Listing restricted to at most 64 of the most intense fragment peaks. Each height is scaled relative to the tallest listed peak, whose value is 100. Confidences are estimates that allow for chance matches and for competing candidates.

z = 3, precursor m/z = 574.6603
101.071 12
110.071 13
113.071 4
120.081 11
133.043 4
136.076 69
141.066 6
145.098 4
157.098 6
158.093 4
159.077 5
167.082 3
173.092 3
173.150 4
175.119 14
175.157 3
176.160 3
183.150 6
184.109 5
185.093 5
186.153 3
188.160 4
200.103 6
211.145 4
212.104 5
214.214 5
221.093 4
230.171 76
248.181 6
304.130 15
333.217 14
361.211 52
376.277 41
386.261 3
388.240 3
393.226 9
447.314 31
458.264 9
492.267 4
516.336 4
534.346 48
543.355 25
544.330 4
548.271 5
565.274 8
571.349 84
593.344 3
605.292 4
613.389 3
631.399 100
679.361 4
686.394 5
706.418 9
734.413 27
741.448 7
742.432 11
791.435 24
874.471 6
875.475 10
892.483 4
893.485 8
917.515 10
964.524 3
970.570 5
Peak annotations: 631.399 y(4), 571.349 b(3), 230.171 cleaved tag, 136.076 imm Y, 361.211 b(1), 534.346 y(3), 376.277 y(1), 447.314 y(2), 734.413 b(4), 543.355 a(3), 791.435 b(5), 333.217 a(1), 101.071 imm Q, 742.432 y(5)-NH3, 458.264 b(2), 706.418 a(4), 741.448 y(5)-H2O, 200.103 int(AQ), 157.098 int(PS-CO), 183.150 int(PI-CO), 874.471 b(6)-H2O, 141.066 int(GT-H2O), 159.077 int(GT), 185.093 int(PS), 221.093 int(YG), 145.098 int(TA-CO), 892.483 b(6), 211.145 int(PI), 516.336 y(3)-H2O, 167.082 int(PS-H2O), 173.092 int(TA), 613.389 y(4)-H2O
Interpretation: [+229.1629]-MPIYGTAQPSAK[+229.1629] - very strong
Mods: a TMT 6/10/11-plex tag on the N-terminus and a TMT 6/10/11-plex tag on K12
Elemental formula: C72[13C]8H130N16[15N]2O21S
Calculated monoisotopic mass: 1720.9588 Da
Precursor error: +0.2 ppm
Explained intensity: 79%
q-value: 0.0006
Source protein: Paladin (PALD1, Q9ULE6)
Residues: 512-523
Taxon: Homo sapiens
Precursor neutral mass: 1720.959 Da
Order taken from the database: A7-Q8

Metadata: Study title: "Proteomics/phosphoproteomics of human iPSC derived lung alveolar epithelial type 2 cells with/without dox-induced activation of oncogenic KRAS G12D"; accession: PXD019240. Sample: Homo sapiens. Proteolysis was carried out with trypsin. MS/MS acquired on Q Exactive HF-X. Fragments with a clear isotope pattern were recalculated as singly charged ions.